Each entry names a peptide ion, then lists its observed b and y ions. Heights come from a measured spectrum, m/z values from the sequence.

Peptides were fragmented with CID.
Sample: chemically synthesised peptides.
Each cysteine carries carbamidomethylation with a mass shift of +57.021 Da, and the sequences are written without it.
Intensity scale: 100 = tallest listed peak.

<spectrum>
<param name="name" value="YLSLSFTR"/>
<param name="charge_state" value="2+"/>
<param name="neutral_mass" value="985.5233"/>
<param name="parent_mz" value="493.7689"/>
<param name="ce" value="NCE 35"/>
<mz_values>175.119 276.167 277.155 312.179 355.695 364.187 412.237 423.235 477.271 510.267 564.303 623.351 710.383 711.371 812.419 823.467</mz_values>
<intensity_values>1 2 32 1 1 6 1 7 3 17 2 8 100 29 1 2</intensity_values>
<assignment>"y1" "y2" "b2" "y5^2" "y6^2" "b3" "y7^2" "y3" "b4" "y4" "b5" "y5" "y6" "b6" "b7" "y7"</assignment>
</spectrum>

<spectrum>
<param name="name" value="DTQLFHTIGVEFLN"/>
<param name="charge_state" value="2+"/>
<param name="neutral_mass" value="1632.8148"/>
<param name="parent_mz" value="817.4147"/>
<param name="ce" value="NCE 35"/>
<mz_values>246.145 345.140 393.213 422.203 478.745 522.256 556.790 605.293 621.312 621.324 645.348 678.346 694.846 709.377 742.352 751.388 791.430 892.477 956.484 1013.505 1029.536 1112.573 1176.605 1241.616 1289.689 1388.684 1501.769</mz_values>
<intensity_values>4 1 11 1 1 32 3 2 9 9 2 24 41 7 41 77 10 2 14 7 3 100 4 26 1 12 2</intensity_values>
<assignment>"y2" "b3" "y3" "b7^2" "b8^2" "y4" "b10^2" "b5" "b11^2" "y5" "y11^2" "y6" "b12^2" "y12^2" "b6" "b13^2" "y7" "y8" "b8" "b9" "y9" "b10" "y10" "b11" "y11" "b12" "b13"</assignment>
</spectrum>

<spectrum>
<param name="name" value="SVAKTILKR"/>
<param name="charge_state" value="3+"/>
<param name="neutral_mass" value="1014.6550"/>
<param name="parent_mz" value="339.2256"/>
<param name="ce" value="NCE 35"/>
<mz_values>152.111 175.119 187.108 208.653 244.147 258.145 265.195 303.214 315.719 357.231 379.766 386.240 415.285 416.298 421.279 464.819 487.287 529.382 600.372 630.430 713.456 758.525</mz_values>
<intensity_values>1 2 11 1 1 1 1 3 1 1 4 1 100 38 1 4 1 1 1 4 1 1</intensity_values>
<assignment>"y2^2" "y1" "b2" "y3^2" "b5^2" "b3" "y4^2" "y2" "y5^2" "b7^2" "y6^2" "b4" "y7^2" "y3" "b8^2" "y8^2" "b5" "y4" "b6" "y5" "b7" "y6"</assignment>
</spectrum>

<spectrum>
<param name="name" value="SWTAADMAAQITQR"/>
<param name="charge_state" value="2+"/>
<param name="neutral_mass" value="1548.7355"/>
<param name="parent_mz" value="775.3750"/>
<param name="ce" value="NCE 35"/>
<mz_values>274.119 303.178 375.166 394.225 404.225 446.203 517.241 517.258 517.309 552.777 588.296 632.267 638.819 645.368 716.405 731.859 763.308 787.442 834.345 905.382 918.483 1033.441 1033.510 1104.547 1146.525 1175.584 1247.573 1276.631 1375.631</mz_values>
<intensity_values>6 28 5 1 89 6 91 91 91 1 3 15 20 79 100 4 18 64 37 39 38 100 100 30 73 21 38 15 20</intensity_values>
<assignment>"b2" "y2" "b3" "y7^2" "y3" "b4" "b5" "y9^2" "y4" "y10^2" "y11^2" "b6" "y12^2" "y5" "y6" "y13^2" "b7" "y7" "b8" "b9" "y8" "b10" "y9" "y10" "b11" "y11" "b12" "y12" "b13"</assignment>
</spectrum>

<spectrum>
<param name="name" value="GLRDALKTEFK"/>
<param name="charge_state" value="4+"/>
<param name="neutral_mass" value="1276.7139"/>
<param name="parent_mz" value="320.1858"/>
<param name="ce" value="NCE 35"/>
<mz_values>147.113 164.111 171.113 212.116 218.127 221.624 252.157 255.822 257.143 262.639 279.501 285.840 294.181 317.843 326.687 327.214 328.854 369.877 377.732 377.877 383.229 407.571 418.747 423.224 428.256 442.241 476.261 492.777 513.278 524.271 554.311 626.362 652.366</mz_values>
<intensity_values>1 2 5 1 1 8 1 1 10 1 2 1 6 1 2 3 1 100 1 1 25 11 9 1 1 2 2 1 1 2 1 1 1</intensity_values>
<assignment>"y1" "b3^2" "b2" "y3^2" "y5^3" "b4^2" "b7^3" "y6^3" "b5^2" "y4^2" "y7^3" "b8^3" "y2" "y8^3" "y5^2" "b3" "b9^3" "y9^3" "b7^2" "b10^3" "y6^2" "y10^3" "y7^2" "y3" "b8^2" "b4" "y8^2" "b9^2" "b5" "y4" "y9^2" "b6" "y5"</assignment>
</spectrum>

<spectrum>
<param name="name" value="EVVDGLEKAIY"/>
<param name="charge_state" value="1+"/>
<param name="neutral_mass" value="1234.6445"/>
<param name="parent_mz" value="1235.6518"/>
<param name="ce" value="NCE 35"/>
<mz_values>366.202 443.214 494.297 500.235 613.319 623.340 736.424 742.362 793.445 870.457 908.472 941.494 1007.541 1054.578 1106.609</mz_values>
<intensity_values>1 1 4 1 4 3 1 10 12 9 4 53 2 100 1</intensity_values>
<assignment>"y3" "b4" "y4" "b5" "b6" "y5" "y6" "b7" "y7" "b8" "y8" "b9" "y9" "b10" "y10"</assignment>
</spectrum>

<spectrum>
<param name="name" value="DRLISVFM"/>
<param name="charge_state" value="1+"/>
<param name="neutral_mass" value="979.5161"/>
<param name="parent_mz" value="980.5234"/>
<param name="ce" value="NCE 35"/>
<mz_values>272.135 297.127 385.219 396.195 483.227 498.303 585.336 596.311 684.404 709.395 831.472 865.496</mz_values>
<intensity_values>1 1 1 1 1 2 3 1 6 1 17 100</intensity_values>
<assignment>"b2" "y2" "b3" "y3" "y4" "b4" "b5" "y5" "b6" "y6" "b7" "y7"</assignment>
</spectrum>

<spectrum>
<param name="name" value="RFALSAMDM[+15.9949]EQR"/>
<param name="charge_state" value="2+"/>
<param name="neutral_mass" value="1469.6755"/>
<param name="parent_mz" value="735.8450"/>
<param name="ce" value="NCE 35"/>
<mz_values>303.178 304.177 375.214 389.207 413.165 432.220 448.684 488.298 492.200 520.239 575.330 579.255 584.260 584.760 646.367 694.282 777.408 825.323 892.435 896.360 983.392 1039.470 1096.476 1167.513 1168.513 1296.571 1314.582</mz_values>
<intensity_values>42 4 5 1 13 4 2 11 10 2 6 56 1 1 9 9 8 1 100 4 1 3 1 2 31 27 6</intensity_values>
<assignment>"y2" "b2" "b3" "b7^2" "y6^2" "y3" "y7^2" "b4" "y8^2" "b9^2" "b5" "y4" "y10^2" "b10^2" "b6" "y5" "b7" "y6" "b8" "y7" "y8" "b9" "y9" "y10" "b10" "b11" "y11"</assignment>
</spectrum>

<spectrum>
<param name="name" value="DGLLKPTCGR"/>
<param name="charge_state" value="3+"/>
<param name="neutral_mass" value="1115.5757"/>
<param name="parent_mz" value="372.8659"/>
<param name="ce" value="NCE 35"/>
<mz_values>173.056 175.119 196.589 232.140 247.113 264.163 286.140 295.639 359.687 363.213 392.171 399.224 416.229 443.229 471.739 472.771 493.219 501.282 527.319 590.271 624.372 718.366 725.419</mz_values>
<intensity_values>12 6 1 3 1 1 9 9 36 29 4 4 100 10 3 33 3 19 2 12 1 1 1</intensity_values>
<assignment>"b2" "y1" "y3^2" "y2" "y4^2" "b5^2" "b3" "y5^2" "y6^2" "b7^2" "y3" "b4" "y7^2" "b8^2" "b9^2" "y8^2" "y4" "y9^2" "b5" "y5" "b6" "y6" "b7"</assignment>
</spectrum>

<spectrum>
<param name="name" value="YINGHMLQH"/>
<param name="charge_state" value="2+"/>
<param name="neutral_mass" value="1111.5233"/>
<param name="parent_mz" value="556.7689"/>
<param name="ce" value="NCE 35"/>
<mz_values>156.077 277.155 284.135 293.143 333.163 391.198 397.219 415.205 418.695 448.219 475.237 479.234 528.260 585.278 665.319 716.318 722.340 829.403 836.383 949.467 957.461</mz_values>
<intensity_values>2 1 7 1 1 2 9 6 1 2 8 5 38 4 4 23 2 30 1 1 100</intensity_values>
<assignment>"y1" "b2" "y2" "b5^2" "y5^2" "b3" "y3" "b7^2" "y7^2" "b4" "y8^2" "b8^2" "y4" "b5" "y5" "b6" "y6" "b7" "y7" "y8" "b8"</assignment>
</spectrum>

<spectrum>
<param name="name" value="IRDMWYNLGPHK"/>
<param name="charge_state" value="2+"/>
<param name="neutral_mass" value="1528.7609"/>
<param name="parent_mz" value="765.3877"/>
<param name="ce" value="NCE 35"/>
<mz_values>270.192 284.172 333.190 381.224 385.219 433.205 438.246 490.226 516.260 551.330 573.282 575.279 623.805 630.795 665.373 692.335 702.339 828.436 865.403 979.445 1014.516 1092.530 1145.556 1149.551 1246.604 1260.583 1383.663</mz_values>
<intensity_values>10 4 5 12 19 4 29 8 12 19 8 14 7 10 27 100 40 13 23 28 44 52 60 82 11 24 28</intensity_values>
<assignment>"b2" "y2" "y6^2" "y3" "b3" "b6^2" "y4" "b7^2" "b4" "y5" "y9^2" "b9^2" "b10^2" "y10^2" "y6" "b11^2" "b5" "y7" "b6" "b7" "y8" "b8" "y9" "b9" "b10" "y10" "b11"</assignment>
</spectrum>

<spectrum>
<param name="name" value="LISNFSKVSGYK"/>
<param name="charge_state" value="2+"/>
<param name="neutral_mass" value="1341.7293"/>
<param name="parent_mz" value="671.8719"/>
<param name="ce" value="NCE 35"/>
<mz_values>227.175 310.176 314.207 341.200 367.198 428.250 445.261 454.230 458.250 515.272 517.287 553.298 558.788 575.319 615.330 662.351 681.393 768.425 790.446 889.514 915.493 976.546 1029.536 1033.568 1116.568 1196.631 1229.652</mz_values>
<intensity_values>2 2 3 2 2 1 2 5 2 19 2 3 22 2 10 100 2 4 1 3 4 1 5 1 14 3 1</intensity_values>
<assignment>"b2" "y2" "b3" "y6^2" "y3" "b4" "b8^2" "y4" "y8^2" "y9^2" "b10^2" "y5" "y10^2" "b5" "y11^2" "b6" "y6" "y7" "b7" "b8" "y8" "b9" "y9" "b10" "y10" "b11" "y11"</assignment>
</spectrum>

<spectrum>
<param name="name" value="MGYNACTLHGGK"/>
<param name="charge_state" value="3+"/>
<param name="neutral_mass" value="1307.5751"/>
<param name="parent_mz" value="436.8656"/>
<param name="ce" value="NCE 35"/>
<mz_values>131.081 147.113 189.069 199.611 204.134 256.153 261.156 306.677 352.133 386.692 398.215 422.211 466.175 479.232 511.299 524.721 537.213 560.764 589.275 612.346 697.243 772.377 798.291 843.414 911.375 957.457</mz_values>
<intensity_values>1 1 2 1 1 1 1 1 2 3 2 5 1 7 1 1 1 11 100 2 1 1 1 1 1 1</intensity_values>
<assignment>"y3^2" "y1" "b2" "y4^2" "y2" "y5^2" "y3" "y6^2" "b3" "y7^2" "y4" "y8^2" "b4" "y9^2" "y5" "b9^2" "b5" "y10^2" "y11^2" "y6" "b6" "y7" "b7" "y8" "b8" "y9"</assignment>
</spectrum>